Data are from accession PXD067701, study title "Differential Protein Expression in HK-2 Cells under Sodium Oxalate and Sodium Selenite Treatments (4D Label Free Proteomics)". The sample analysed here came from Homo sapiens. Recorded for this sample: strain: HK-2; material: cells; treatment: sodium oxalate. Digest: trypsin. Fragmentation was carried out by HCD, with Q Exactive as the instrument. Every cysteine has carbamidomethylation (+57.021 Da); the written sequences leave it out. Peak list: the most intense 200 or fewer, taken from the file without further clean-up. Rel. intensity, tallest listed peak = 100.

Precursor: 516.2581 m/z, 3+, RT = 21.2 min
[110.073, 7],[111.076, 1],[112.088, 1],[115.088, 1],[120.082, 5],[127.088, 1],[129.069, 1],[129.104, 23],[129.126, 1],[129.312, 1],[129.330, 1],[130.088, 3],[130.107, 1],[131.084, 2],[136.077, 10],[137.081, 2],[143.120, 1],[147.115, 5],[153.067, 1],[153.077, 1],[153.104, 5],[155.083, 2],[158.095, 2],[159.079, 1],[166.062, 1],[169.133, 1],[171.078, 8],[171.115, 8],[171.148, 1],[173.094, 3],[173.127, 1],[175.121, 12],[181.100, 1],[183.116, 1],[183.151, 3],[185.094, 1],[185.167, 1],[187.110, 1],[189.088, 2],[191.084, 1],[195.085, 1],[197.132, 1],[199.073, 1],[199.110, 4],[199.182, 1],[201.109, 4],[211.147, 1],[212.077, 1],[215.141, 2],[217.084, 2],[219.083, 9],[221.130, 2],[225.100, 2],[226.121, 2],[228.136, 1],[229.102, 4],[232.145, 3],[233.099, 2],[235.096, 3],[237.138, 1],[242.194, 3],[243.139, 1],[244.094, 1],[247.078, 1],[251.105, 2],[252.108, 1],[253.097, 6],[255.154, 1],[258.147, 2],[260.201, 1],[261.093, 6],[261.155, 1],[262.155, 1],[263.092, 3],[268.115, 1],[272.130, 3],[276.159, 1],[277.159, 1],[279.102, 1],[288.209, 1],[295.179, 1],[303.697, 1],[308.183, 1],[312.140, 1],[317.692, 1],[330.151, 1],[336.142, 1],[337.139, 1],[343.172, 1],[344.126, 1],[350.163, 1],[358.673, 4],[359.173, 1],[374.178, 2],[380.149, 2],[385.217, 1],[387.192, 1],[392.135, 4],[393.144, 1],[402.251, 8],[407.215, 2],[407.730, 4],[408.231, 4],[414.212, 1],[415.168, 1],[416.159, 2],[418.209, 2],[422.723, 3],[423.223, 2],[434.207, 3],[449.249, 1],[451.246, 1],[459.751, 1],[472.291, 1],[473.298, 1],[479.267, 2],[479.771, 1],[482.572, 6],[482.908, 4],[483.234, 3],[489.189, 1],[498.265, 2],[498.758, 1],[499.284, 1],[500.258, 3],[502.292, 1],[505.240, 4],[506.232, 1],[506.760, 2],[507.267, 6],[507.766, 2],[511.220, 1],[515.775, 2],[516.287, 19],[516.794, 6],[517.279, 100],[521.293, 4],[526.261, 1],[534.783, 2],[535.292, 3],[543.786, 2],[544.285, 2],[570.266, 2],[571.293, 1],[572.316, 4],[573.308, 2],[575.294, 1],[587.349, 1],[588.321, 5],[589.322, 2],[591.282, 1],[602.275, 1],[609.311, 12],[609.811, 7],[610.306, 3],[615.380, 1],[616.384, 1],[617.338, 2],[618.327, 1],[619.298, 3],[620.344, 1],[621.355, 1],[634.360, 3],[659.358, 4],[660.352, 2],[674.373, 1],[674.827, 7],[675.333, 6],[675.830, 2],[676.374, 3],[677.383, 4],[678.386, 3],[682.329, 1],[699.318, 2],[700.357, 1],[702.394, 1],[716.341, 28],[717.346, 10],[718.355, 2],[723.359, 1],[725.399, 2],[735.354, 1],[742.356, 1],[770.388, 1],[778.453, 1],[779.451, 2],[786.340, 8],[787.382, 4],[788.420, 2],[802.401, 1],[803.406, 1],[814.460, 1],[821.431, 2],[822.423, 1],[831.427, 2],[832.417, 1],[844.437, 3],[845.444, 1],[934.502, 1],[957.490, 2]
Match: TPMMELKPNAGSDR
Estimated probability: 0.99
Modifications: none
Theoretical neutral mass: 1545.7279 Da
Error: +15.8 ppm
Intensity explained: 26%
Bond coverage: 11 of 13
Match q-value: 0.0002
Source protein: Ran-specific GTPase-activating protein (RANBP1, P43487)
Residues: 105-118
Taxon: Homo sapiens
Specificity: one end was not made by the enzyme
Peak assignments:
m/z 112.088: imm R-NH3
m/z 158.095: y1-NH3
m/z 171.115: a2
m/z 175.121: y1
m/z 181.100: b2-H2O
m/z 199.110: b2
m/z 312.140: b3-H2O
m/z 330.151: b3
m/z 350.163: y7-NH3++
m/z 358.673: y7++
m/z 359.173: y3-H2O
m/z 374.178: int(MEL)
m/z 392.135: int(MME)
m/z 407.215: b7-H2O++
m/z 414.212: y8-NH3++
m/z 422.723: y8++
m/z 423.223: y8++ 13C
m/z 434.207: y4
m/z 479.267: y9++
m/z 479.771: y9++ 13C
m/z 482.572: y13+++
m/z 482.908: y13+++ 13C
m/z 489.189: int(PMME)
m/z 505.240: y5
m/z 534.783: y10-H2O++
m/z 543.786: y10++
m/z 544.285: y10++ 13C
m/z 602.275: int(PMMEL)
m/z 609.311: y11++
m/z 609.811: y11++ 13C
m/z 619.298: y6
m/z 674.827: y12++
m/z 675.333: y12++ 13C
m/z 675.830: y12++ 13C2
m/z 699.318: y7-NH3
m/z 716.341: y7
m/z 717.346: y7 13C
m/z 718.355: y7 13C2
m/z 723.359: y13++
m/z 831.427: b7
m/z 844.437: y8
m/z 845.444: y8 13C